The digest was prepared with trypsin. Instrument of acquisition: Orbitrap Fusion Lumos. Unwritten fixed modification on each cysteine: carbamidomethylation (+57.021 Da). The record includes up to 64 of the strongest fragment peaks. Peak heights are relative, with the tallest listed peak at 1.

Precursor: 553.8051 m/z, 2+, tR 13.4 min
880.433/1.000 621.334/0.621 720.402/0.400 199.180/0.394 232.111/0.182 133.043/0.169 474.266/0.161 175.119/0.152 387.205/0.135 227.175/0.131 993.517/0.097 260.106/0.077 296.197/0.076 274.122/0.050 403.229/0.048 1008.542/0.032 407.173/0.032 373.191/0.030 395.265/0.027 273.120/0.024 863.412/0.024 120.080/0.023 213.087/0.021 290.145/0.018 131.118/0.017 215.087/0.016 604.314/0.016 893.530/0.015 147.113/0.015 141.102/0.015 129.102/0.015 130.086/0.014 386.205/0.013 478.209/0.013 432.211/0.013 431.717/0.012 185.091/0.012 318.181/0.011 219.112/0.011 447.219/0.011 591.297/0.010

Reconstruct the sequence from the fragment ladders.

With m/z 553.8051 and charge 2+, the precursor has a neutral mass of 1105.596 Da.

y series, reading in from the C-terminus, initial value water plus a proton (19.018):
y1 175.119: +156.101 = R
y2 290.145: +115.026 = D
y3 403.229: +113.084 = L/I
y4 474.266: +71.037 = A
y5 621.334: +147.068 = F
y6 720.402: +99.068 = V
y7 880.433: +160.031 = C(+57.02)
y8 993.517: +113.084 = L/I
Remaining mass between the last y ion and MH+: 113.09 = L/I

b series (read from the N-terminus; start 1.007, a proton):
b2 227.175: +226.168 = a gap consistent with L/I + L/I
b3 387.205: +160.030 = C(+57.02)

The assignment is LLCVFALDR, and calculation gives its mass as 1105.595 Da. Telling L from I takes more than these masses.

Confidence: 99%
Fragment annotation: 175.12 [y1], 290.15 [y2], 403.23 [y3], 474.27 [y4], 621.33 [y5], 720.40 [y6], 880.43 [y7], 993.52 [y8], 227.18 [b2], 387.21 [b3], 273.12 [y2-NH3], 386.21 [y3-NH3], 604.31 [y5-NH3], 863.41 [y7-NH3], 431.72 [y7-H2O^2], 432.21 [y7-NH3^2], 199.18 [a2], 219.11 [FA internal], 232.11 [CV-CO internal], 260.11 [CV internal], 274.12 [LC internal], 318.18 [VFA internal], 373.19 [LCV internal], 407.17 [CVF internal], 478.21 [CVFA internal], 120.08 [imm F], 133.04 [imm C(cam)]